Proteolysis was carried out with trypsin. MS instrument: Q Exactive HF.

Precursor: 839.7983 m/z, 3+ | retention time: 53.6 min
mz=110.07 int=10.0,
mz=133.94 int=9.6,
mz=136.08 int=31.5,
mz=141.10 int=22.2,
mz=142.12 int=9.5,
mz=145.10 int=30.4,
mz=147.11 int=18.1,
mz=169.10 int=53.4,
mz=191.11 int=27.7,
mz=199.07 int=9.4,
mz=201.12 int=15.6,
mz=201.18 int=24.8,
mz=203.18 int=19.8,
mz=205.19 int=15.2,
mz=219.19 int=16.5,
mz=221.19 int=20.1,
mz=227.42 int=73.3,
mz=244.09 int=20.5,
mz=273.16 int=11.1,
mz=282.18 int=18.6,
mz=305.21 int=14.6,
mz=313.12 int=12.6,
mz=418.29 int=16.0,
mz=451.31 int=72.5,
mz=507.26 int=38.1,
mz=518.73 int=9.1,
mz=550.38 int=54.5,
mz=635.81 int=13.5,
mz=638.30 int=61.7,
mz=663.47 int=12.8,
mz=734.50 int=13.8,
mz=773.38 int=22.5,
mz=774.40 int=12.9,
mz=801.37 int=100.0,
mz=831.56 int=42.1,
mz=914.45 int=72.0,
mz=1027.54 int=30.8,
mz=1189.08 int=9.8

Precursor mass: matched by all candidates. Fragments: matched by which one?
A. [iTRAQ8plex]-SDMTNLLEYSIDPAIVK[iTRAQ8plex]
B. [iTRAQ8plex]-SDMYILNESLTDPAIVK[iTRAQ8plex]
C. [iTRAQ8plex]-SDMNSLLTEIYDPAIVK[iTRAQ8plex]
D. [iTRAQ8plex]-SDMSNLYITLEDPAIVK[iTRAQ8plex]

Candidate B: [iTRAQ8plex]-SDMYILNESLTDPAIVK[iTRAQ8plex]. How many b and y ions does each candidate match? 7 for A, 10 for B, 7 for C and 7 for D.

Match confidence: firm
Labelled peaks: 801.37: b4 | 451.31: y1 | 914.45: b5 | 638.30: b3 | 550.38: y2 | 169.10: internal-PA | 831.56: y5 | 507.26: b2 | 136.08: Y immonium | 1027.54: b6 | 244.09: internal-NE | 305.21: tag ion | 734.50: y4 | 663.47: y3